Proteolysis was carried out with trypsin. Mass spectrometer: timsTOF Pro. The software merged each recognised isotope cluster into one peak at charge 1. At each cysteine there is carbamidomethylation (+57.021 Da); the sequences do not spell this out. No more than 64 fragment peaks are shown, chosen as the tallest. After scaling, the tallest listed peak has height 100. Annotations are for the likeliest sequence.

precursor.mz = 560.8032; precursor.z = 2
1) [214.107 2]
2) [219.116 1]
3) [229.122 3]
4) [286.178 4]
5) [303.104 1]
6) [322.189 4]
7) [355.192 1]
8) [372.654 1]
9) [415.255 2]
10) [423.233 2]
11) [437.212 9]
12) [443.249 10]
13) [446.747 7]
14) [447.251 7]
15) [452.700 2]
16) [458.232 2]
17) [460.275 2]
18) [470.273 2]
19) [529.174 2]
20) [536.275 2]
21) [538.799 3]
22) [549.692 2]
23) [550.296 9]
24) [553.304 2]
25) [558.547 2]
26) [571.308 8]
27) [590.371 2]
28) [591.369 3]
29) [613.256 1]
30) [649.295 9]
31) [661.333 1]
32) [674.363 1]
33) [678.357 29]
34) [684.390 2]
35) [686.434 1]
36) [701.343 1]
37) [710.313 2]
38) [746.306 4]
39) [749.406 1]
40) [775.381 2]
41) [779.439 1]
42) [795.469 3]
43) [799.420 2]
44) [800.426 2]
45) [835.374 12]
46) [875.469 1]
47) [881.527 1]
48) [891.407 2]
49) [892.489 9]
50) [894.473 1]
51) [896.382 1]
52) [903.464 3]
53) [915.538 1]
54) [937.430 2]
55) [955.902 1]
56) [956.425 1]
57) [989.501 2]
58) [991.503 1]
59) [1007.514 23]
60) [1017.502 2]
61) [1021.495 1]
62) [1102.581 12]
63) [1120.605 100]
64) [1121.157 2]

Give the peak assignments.
b2 229.122 | y2 322.189 | a3 415.255 | y3 437.212 | b3 443.249 | y6(2+) 446.747 | y6(2+)+i 447.251 | y4 550.296 | b4-H2O 553.304 | b4 571.308 | y5-NH3 661.333 | y5 678.357 | b5 684.390 | b6 799.420 | y6-NH3 875.469 | y6 892.489 | y7-H2O 989.501 | y7 1007.514 | prec 1120.605

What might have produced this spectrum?
1) IDK(hib)QIDFR [90%]